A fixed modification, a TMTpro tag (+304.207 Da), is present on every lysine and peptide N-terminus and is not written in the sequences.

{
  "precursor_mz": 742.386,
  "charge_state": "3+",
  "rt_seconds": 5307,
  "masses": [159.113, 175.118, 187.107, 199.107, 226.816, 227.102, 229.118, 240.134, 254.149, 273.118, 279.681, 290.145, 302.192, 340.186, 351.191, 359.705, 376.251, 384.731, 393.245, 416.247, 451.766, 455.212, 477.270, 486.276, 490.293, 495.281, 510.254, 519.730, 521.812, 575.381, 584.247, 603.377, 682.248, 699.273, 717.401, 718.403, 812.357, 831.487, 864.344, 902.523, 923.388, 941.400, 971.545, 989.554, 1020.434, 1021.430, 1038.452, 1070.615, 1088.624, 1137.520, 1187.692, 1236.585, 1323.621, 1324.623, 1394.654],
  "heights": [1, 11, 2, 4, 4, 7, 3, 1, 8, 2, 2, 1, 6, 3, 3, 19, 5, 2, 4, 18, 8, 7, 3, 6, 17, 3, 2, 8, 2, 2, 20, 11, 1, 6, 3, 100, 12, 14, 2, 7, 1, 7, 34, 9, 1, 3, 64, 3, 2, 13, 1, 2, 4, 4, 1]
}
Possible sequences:
  ANLDLASVVPELDMYDR - 99%
Modifications: only the fixed ones
Chemical formula: C91[13C]7H158N22[15N]2O32S
Matched intensity: 80%
Backbone bonds with an ion: 15 of 16
Precursor neutral mass: 2224.136 Da
Fragment matches:
- y1, 175.118
- y2, 290.145
- y4, 584.247
- y5, 699.273
- y6, 812.357
- y7, 941.400
- y8, 1038.452
- y8 2+, 519.730
- y9, 1137.520
- y10, 1236.585
- y11, 1323.621
- y12, 1394.654
- b1, 376.251
- b2, 490.293
- b3, 603.377
- b4, 718.403
- b5, 831.487
- b6, 902.523
- b7, 989.554
- b8, 1088.624
- b9, 1187.692
- y2-NH3, 273.118
- y5-NH3, 682.248
- y7-H2O, 923.388
- y8-H2O, 1020.434
- y8-NH3, 1021.430
- b7-H2O, 971.545
- b8-H2O, 1070.615
- a3, 575.381
- int(SV-CO), 159.113
- int(SV), 187.107
- int(PE-CO), 199.107
- int(PE), 227.102
- int(LD), 229.118
- int(PEL), 340.186
- int(PELD), 455.212
- y11 M+1, 1324.623

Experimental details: The enzyme used for digestion was trypsin. The measurements were made on Orbitrap Fusion Lumos.